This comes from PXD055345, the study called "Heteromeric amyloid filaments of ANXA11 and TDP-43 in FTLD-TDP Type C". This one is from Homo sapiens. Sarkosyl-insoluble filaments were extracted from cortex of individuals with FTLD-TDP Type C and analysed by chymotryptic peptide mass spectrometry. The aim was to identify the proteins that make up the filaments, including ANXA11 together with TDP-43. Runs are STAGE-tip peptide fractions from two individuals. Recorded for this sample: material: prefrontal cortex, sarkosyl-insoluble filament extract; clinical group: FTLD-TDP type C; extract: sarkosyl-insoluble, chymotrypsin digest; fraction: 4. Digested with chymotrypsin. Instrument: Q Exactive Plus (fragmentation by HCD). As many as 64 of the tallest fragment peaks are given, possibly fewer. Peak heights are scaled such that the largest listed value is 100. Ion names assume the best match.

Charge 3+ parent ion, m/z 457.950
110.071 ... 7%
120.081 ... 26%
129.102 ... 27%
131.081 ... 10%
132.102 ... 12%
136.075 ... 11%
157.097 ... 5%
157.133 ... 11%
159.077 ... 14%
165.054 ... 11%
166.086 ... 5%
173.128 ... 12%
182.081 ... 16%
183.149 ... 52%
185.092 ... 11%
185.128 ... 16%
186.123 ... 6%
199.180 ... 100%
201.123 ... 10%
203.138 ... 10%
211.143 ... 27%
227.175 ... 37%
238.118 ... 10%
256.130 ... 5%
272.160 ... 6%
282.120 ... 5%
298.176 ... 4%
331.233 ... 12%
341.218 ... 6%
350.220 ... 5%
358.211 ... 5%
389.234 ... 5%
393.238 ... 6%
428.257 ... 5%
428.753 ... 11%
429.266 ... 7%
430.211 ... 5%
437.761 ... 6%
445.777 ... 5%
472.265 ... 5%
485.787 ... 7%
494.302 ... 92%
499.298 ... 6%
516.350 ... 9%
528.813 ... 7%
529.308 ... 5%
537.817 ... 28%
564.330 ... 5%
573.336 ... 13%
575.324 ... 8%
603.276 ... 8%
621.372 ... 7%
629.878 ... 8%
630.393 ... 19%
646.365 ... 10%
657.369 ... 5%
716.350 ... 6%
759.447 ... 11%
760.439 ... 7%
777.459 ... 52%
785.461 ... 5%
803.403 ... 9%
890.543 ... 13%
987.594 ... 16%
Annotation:
* 132.102 = y_1 +L
* 203.138 = y_2 +A
* 331.233 = y_3 +K
* 516.350 = y_5 +GK
* 630.393 = y_6 +N
* 777.459 = y_7 +F
* 389.234 = y_7²⁺
* 890.543 = y_8 +I
* 445.777 = y_8²⁺
* 987.594 = y_9 +P
* 494.302 = y_9²⁺
* 537.817 = y_10²⁺ +S
* 573.336 = y_11²⁺ +A
* 629.878 = y_12²⁺ +L
* 227.175 = b_2 +IL
* 185.128 = y_2-H2O
* 760.439 = y_7-NH3
* 485.787 = y_9-NH3²⁺
* 528.813 = y_10-H2O²⁺
* 529.308 = y_10-NH3²⁺
* 564.330 = y_11-H2O²⁺
* 199.180 = a_2
* 131.081 = internal AS-CO
* 157.097 = internal SP-CO
* 159.077 = internal AS
* 183.149 = internal PI-CO
* 185.092 = internal SP
* 186.123 = internal GK
* 211.143 = internal PI
* 238.118 = internal ASP-H2O
* 256.130 = internal ASP
* 272.160 = internal LAS
* 298.176 = internal SPI
* 358.211 = internal PIF
* 428.257 = internal NGKK
* 657.369 = internal PIFNGK
* 120.081 = imm F
Possible sequences:
  ILASPIFNGKKAL	firm
Mods: none
Formula: C65H110N16O16
Theoretical neutral mass: 1370.8286 Da
Intensity explained: 74%
Cleavages seen: 11 of 12
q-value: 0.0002
Species: Homo sapiens